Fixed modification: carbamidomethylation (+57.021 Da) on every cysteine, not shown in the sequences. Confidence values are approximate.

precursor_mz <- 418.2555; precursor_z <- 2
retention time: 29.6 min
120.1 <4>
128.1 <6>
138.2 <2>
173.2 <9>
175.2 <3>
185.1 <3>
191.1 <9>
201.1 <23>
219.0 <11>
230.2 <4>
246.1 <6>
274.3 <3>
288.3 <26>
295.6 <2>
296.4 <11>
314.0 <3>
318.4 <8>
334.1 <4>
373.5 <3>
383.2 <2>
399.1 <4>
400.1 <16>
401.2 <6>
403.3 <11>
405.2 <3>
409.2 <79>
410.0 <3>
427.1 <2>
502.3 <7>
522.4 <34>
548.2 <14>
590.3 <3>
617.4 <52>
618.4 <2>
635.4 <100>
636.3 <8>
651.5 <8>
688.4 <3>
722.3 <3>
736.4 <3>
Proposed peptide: VTLIYAR [99%]
PTMs: none
Monoisotopic mass: 834.4963 Da
Bond coverage: 5 of 6
Neutral mass: 834.496 Da
Residues whose order the peaks leave open: I4-Y5
Fragment assignments:
y1 175.2
y2 246.1
y4 522.4
y5 635.4
y5^2 318.4
y6 736.4
b2 201.1
b5 590.3
a2 173.2
y5+i 636.3

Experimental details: In terms of species, the sample is from Verticillium longisporum. The study compares the secreted proteins (exoproteome) of the vascular plant pathogen Verticillium longisporum grown in different media, including non-plant media, pectin-rich simulated xylem medium and xylem sap extracted from Brassica napus. Pre-grown mycelium was shifted into each medium for four days, and supernatant proteins were analysed by gel-based label-free LC-MS/MS. Sample details: strain: Vl43; material: culture supernatant (exoproteome); medium: simulated xylem medium; time: 4 days in test medium after 4 days pre-culture. The peptides come from proteins digested with trypsin. The peptide ions were fragmented by CID; the mass spectrometer was LTQ Orbitrap Velos. The fragment scans are low resolution (about ±0.5 m/z).